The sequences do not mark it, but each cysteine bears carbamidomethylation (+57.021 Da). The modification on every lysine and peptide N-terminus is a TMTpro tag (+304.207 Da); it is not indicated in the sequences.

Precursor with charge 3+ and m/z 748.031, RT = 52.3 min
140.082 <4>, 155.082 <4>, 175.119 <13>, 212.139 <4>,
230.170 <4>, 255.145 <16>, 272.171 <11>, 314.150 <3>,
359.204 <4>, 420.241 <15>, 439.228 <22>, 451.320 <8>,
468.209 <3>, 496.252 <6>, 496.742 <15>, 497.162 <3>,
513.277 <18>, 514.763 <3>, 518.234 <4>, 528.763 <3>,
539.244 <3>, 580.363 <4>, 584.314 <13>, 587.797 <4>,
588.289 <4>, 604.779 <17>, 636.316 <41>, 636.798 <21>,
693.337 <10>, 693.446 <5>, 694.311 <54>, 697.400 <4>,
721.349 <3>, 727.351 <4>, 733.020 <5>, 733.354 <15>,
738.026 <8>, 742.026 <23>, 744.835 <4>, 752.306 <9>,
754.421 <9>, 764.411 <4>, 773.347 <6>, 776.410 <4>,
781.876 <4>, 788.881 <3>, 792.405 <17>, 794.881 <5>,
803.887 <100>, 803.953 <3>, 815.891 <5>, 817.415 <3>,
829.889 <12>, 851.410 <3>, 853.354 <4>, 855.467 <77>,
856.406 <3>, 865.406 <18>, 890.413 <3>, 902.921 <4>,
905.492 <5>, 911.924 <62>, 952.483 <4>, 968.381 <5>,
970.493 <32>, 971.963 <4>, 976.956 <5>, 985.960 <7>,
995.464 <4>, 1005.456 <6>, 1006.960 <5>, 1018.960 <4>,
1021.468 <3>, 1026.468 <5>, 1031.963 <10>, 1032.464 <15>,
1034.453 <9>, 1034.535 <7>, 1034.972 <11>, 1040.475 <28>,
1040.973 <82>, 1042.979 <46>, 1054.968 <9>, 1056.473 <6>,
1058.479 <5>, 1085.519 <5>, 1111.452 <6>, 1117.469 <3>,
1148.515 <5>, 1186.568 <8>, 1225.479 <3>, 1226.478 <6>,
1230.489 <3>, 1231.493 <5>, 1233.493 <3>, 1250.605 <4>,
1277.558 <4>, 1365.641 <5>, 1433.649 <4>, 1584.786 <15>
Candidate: no peptide assigned

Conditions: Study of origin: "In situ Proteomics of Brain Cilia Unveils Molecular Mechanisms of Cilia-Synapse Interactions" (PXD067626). Material from Mus musculus was analysed. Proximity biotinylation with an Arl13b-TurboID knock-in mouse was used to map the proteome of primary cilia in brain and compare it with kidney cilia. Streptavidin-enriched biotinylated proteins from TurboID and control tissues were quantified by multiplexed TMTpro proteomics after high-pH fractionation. The protease used was trypsin. The experiment used HCD for fragmentation.